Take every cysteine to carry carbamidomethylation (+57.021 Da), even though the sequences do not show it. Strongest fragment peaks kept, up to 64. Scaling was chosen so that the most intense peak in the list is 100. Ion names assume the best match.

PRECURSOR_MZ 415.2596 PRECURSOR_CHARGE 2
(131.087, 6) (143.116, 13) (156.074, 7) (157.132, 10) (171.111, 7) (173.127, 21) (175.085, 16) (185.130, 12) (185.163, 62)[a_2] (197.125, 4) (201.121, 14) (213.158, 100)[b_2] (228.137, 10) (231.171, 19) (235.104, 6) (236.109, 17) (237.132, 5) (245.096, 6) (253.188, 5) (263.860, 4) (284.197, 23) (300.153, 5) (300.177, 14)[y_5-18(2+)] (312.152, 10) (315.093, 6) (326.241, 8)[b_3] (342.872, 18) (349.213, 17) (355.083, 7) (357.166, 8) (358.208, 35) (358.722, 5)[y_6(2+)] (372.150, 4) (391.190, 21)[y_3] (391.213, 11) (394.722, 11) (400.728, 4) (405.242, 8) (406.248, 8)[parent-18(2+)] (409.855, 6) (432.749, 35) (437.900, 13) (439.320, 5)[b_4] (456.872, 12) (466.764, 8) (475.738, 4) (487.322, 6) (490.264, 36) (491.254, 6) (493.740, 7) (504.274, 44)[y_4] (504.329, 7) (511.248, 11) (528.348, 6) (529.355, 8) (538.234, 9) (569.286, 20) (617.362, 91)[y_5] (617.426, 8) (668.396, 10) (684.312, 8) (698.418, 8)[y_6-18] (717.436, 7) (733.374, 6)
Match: LVLLSER, probability 85%
PTMs: none
Elemental formula: C37H68N10O11
Precursor mass error: -2.7 ppm
Share of listed intensity explained: 38%
Bonds covered: 4 of 6
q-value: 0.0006
Protein match: Epididymis-specific alpha-mannosidase (MAN2B2, Q9Y2E5)
Location: 771-777
Observed mass: 828.505 Da
Stretches of unproven order: S5-R7

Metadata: Source species: Homo sapiens. Sample conditions: strain: HepaRG; material: differentiated HepaRG cells. The protein sample was treated with trypsin for digestion. Spectra from 6550 iFunnel Q-TOF LC/MS.